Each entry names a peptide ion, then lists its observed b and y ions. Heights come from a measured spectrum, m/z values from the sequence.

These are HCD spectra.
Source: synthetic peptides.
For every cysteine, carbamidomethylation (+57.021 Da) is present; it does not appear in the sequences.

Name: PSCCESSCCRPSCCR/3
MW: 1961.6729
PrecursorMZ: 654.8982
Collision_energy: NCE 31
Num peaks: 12
185.0921 97 b2
345.1227 32 b3
498.2020 30 y7++
578.2173 23 y8++
621.7334 59 y9++
634.1960 21 b5
665.2494 221 y10++
679.2650 49 y5
729.7707 176 y11++
809.7860 363 y12++
889.8013 610 y13++
933.3173 999 y14++

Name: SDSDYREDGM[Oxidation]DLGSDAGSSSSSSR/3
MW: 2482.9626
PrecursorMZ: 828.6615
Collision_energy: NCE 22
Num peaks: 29
203.0663 43 b2
349.1830 63 y3
436.2150 79 y4
470.7020 50 y10++
523.2471 197 y5
542.7287 118 y12++
599.2708 102 y13++
610.2791 292 y6
644.2252 366 b11++
656.7842 75 y14++
697.3111 262 y7
700.7672 311 b12++
729.2779 293 b13++
754.3326 999 y8
772.7939 139 b14++
825.3697 354 y9
830.3074 407 b15++
865.8259 384 b16++
894.3367 107 b17++
937.8527 101 b18++
940.3967 304 y10
958.8979 85 y19++
968.3592 85 b8
1027.4287 202 y11
1040.4297 59 y20++
1084.4502 617 y12
1141.4591 84 y22++
1287.4430 144 b11
1457.5486 66 b13

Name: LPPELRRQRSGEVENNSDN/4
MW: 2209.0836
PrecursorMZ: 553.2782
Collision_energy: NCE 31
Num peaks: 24
133.0608 575 y1
211.1441 55 b2
248.0877 129 y2
335.1198 16 y3
430.9178 2 b11+++
431.7665 3 b7++
437.2395 11 b4
449.1627 2 y4
473.9320 28 b12+++
506.9548 34 b13+++
549.9691 156 b14+++
573.8464 6 b9++
587.9833 476 b15+++
591.9578 8 y15+++
625.9976 657 b16+++
655.0083 228 b17+++
667.3229 77 y17+++
693.3506 999 b18+++
699.6738 55 y18+++
710.3944 11 b12++
759.9286 6 b13++
824.4499 16 b14++
881.4714 28 b15++
938.4929 16 b16++

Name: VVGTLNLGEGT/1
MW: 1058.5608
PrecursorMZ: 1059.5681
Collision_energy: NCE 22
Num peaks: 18
177.0870 1 y2
199.1441 4 b2
256.1656 3 b3
306.1296 9 y3
357.2133 34 b4
363.1510 33 y4
470.2973 99 b5
476.2351 94 y5
584.3402 404 b6
590.2780 563 y6
697.4243 999 b7
703.3621 160 y7
754.4457 209 b8
804.4098 58 y8
861.4312 368 y9
883.4883 586 b9
940.5098 245 b10
960.4996 27 y10

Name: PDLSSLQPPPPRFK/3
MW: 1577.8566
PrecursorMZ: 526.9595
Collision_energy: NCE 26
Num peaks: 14
147.1128 66 y1
213.0870 94 b2
322.6976 41 y5++
326.1711 63 b3
371.2239 80 y6++
413.2031 50 b4
419.7503 999 y7++
500.2351 142 b5
547.3351 33 y4
613.3192 153 b6
644.3879 135 y5
683.8957 38 y12++
741.4406 244 y6
838.4934 458 y7

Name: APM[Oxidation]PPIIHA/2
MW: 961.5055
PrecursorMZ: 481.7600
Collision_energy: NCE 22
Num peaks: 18
169.0972 110 b2
227.1139 113 y2
275.6710 5 y5++
316.1326 124 b3
324.1974 13 y6++
340.1979 24 y3
397.7151 386 y7++
413.1853 17 b4
437.2362 298 b8++
446.2415 999 y8++
453.2820 4 y4
510.2381 4 b5
550.3348 69 y5
623.3221 19 b6
647.3875 928 y6
736.4062 135 b7
794.4229 226 y7
891.4757 9 y8

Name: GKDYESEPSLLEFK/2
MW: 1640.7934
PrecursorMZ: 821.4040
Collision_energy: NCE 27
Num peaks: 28
147.1128 95 y1
186.1237 395 b2
294.1812 399 y2
301.1506 309 b3
423.2238 172 y3
464.2140 208 b4
536.3079 158 y4
553.7537 11 b10++
593.2566 254 b5
610.2957 37 b11++
649.3920 44 y5
674.8170 56 b12++
680.2886 70 b6
736.4240 42 y6
792.8932 62 y13++
809.3312 403 b7
833.4767 999 y7
906.3840 10 b8
962.5193 200 y8
993.4160 33 b9
1049.5514 698 y9
1106.5000 97 b10
1178.5940 358 y10
1219.5841 102 b11
1341.6572 219 y11
1348.6267 158 b12
1456.6842 254 y12
1495.6951 39 b13

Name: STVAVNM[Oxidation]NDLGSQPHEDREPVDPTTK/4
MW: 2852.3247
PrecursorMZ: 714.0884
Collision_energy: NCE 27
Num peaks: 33
147.1128 19 y1
189.0870 208 b2
248.1605 45 y2
288.1554 272 b3
359.1925 550 b4
446.2609 746 y4
458.2609 107 b5
507.5828 107 y13+++
521.7800 23 y9++
579.2935 38 y10++
598.2869 103 y16+++
635.9816 72 y17+++
643.8148 35 y11++
674.3239 91 y18+++
712.3382 181 y19+++
712.3442 181 y12++
760.8706 686 y13++
761.3500 656 y20+++
799.3643 999 y21+++
803.3643 87 b22+++
824.8999 89 y14++
832.3871 438 y22+++
833.3822 26 b8
856.0661 560 y23+++
868.4159 171 y15++
889.0889 176 y24+++
896.9266 692 y16++
953.4687 334 y17++
1010.9822 114 y18++
1061.4932 112 b10
1068.0037 285 y19++
1141.5214 31 y20++
1198.5427 40 y21++

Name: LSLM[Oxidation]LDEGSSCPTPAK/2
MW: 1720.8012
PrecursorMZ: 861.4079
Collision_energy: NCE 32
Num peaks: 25
147.1128 124 y1
201.1234 172 b2
218.1499 76 y2
314.2074 241 b3
315.2027 999 y3
416.2504 67 y4
461.2428 370 b4
513.3031 555 y5
574.3269 49 b5
673.3338 167 y6
689.3538 50 b6
704.8078 46 y13++
760.3658 216 y7
761.3498 61 y14++
818.3964 8 b7
847.3978 190 y8
875.4179 7 b8
904.4193 733 y9
962.4500 7 b9
1033.4619 511 y10
1148.4888 941 y11
1261.5729 743 y12
1408.6083 122 y13
1521.6924 18 y14
1608.7244 6 y15

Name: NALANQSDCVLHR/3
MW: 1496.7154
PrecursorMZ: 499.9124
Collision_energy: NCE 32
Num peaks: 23
175.1190 493 y1
186.0873 935 b2
299.1714 585 b3
312.1779 763 y2
342.6841 150 y5++
370.2085 55 b4
400.1976 76 y6++
425.2619 717 y3
443.7136 132 y7++
484.2514 50 b5
507.7429 219 y8++
524.3303 249 y4
564.7643 690 y9++
600.2830 999 y10++
656.8250 667 y11++
662.3091 84 b12++
684.3610 625 y5
692.3435 91 y12++
699.3420 113 b7
799.3879 517 y6
886.4200 970 y7
1014.4785 218 y8
1128.5215 106 y9